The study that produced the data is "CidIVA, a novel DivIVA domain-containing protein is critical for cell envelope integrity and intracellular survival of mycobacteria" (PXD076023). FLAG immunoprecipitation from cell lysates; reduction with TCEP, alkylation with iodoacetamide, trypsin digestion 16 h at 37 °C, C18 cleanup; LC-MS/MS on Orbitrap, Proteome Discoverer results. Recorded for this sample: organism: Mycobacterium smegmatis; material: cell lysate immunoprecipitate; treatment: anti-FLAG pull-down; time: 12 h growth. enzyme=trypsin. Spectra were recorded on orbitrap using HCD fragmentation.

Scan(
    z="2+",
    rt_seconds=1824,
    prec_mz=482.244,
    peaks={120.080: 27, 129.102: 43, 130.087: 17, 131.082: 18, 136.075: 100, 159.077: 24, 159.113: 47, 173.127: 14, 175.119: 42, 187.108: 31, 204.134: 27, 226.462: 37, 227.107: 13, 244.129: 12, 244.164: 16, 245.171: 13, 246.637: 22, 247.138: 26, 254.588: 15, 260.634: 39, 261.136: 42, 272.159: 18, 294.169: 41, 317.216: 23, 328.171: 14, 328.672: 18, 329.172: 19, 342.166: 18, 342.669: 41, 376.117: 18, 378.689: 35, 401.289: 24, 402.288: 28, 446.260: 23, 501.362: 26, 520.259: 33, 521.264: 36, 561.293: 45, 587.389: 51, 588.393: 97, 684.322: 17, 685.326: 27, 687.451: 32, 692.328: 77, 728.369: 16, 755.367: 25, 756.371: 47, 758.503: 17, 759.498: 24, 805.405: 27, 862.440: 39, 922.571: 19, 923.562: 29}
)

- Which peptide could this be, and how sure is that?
  TGLMDELGK
Conf.: 99%
Competing matches: n/a

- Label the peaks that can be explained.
  y1-18 at 129.10, y1-17 at 130.09, a2 at 131.08, b2 at 159.08, y2-17 at 187.11, y2 at 204.13, a3 at 244.16, b3 at 272.16, y3 at 317.22, internal MDE at 376.12, y4 at 446.26, y5 at 561.29, y6 at 692.33, y7 at 805.41, y8 at 862.44

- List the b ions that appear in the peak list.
  b2 and b3.

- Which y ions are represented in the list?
  y2, y3, y4, y5, y6, y7 and y8.